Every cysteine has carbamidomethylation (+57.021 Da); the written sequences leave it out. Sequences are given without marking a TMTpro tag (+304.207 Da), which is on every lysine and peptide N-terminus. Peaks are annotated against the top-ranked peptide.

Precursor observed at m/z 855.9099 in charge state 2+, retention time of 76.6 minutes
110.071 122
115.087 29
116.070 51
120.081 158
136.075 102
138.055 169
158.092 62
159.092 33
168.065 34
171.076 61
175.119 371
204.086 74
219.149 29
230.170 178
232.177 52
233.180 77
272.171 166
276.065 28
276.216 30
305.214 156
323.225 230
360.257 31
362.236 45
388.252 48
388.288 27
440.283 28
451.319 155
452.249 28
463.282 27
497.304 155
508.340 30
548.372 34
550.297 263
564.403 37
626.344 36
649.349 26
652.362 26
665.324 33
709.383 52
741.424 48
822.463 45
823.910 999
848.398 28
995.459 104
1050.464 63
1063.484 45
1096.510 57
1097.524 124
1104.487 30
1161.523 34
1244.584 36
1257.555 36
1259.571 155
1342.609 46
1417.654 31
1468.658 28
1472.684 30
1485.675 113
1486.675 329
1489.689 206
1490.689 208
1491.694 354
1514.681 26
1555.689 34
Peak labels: y1+ 175.119, y4+ 550.297, y5+ 665.324, y8+ 995.459, y9+ 1096.510, y10+ 1259.571, b1+ 452.249, b7+ 1161.523, y1-NH3+ 158.092, b3-CH4SO+ 652.362, b4-CH4SO+ 709.383, b5-CH4SO+ 822.463, b7-CH4SO+ 1097.524, b8-CH4SO+ 1244.584, precursor-CH4SO++ 823.910, F immonium 120.081, Y immonium 136.075, whole tag 305.214
Peptide candidates:
#1 M(+15.99)YTGLCN(+0.98)FVER (confidence 0.99)
Modified residues: oxidation on M1 and deamidation on N7
Chemical formula: C68[13C]7H116N16[15N]2O23S2
Precursor error: -1.5 ppm
Bond coverage: 6 of 10
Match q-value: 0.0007
Organism: Homo sapiens

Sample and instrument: Material from Homo sapiens was analysed. Protease: trypsin. Mass spectrometer: Orbitrap Exploris 480. Fragmentation method: HCD.